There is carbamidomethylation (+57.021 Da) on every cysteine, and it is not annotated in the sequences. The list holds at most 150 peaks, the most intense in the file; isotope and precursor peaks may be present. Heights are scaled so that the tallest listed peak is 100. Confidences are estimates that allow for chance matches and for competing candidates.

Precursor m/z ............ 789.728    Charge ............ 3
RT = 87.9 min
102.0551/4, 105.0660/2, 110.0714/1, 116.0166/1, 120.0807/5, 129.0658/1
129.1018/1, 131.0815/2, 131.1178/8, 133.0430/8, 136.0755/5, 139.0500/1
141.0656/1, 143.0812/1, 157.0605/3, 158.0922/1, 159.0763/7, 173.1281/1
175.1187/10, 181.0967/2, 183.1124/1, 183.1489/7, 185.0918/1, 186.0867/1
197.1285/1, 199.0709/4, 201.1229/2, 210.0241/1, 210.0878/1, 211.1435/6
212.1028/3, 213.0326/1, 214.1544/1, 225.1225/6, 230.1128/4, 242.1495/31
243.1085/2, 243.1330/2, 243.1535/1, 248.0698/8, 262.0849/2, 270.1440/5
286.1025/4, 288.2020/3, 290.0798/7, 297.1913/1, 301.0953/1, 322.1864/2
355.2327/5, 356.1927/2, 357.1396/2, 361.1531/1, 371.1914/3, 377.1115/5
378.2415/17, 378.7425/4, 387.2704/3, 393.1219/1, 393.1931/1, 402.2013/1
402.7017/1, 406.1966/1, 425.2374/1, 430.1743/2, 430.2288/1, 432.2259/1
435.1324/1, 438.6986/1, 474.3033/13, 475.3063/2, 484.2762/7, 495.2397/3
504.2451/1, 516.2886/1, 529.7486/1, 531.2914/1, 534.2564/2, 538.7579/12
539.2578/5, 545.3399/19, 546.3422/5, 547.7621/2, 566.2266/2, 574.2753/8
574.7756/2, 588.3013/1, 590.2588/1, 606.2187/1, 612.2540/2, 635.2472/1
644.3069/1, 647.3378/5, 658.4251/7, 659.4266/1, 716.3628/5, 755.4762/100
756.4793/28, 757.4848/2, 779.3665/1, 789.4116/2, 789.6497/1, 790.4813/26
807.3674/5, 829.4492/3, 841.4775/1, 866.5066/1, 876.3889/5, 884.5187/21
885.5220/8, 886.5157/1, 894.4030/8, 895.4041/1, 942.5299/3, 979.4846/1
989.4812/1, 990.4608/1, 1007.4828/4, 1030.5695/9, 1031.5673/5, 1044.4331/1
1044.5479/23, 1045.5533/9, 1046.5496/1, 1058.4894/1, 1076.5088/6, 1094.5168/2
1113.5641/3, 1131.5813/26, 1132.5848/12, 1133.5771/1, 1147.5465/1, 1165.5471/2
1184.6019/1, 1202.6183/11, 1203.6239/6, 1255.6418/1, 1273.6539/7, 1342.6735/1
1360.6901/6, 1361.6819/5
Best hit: QLAALACGLFVESEGVDFERR
Confidence: 50%
Competing matches: ELGEEGVLEEAEFYNIASLVR [10%]
Identified fragments, assuming the first:
102.0551 → E immonium
120.0807 → F immonium
133.0430 → C(cam) immonium
158.0922 → y(1)-NH3
175.1187 → y(1)
214.1544 → a(2)
225.1225 → b(2)-NH3
242.1495 → b(2)
243.1535 → b(2) isotope
495.2397 → y(8)-H2O++
504.2451 → y(8)++
538.7579 → y(9)-H2O++
539.2578 → y(9)-H2O++ isotope
547.7621 → y(9)++
989.4812 → y(8)-H2O
990.4608 → y(8)-NH3
1007.4828 → y(8)
1076.5088 → y(9)-H2O
1094.5168 → y(9)
1255.6418 → b(12)-H2O
1273.6539 → b(12)
1342.6735 → b(13)-H2O
1360.6901 → b(13)
1361.6819 → b(13) isotope

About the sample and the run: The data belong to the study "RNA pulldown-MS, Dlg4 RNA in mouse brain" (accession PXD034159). The origin of the sample is Mus musculus. The sample: material: brain lysate; extract: RNA pulldown eluate (biotin elution). The protease here was trypsin. Acquired on Q Exactive HF.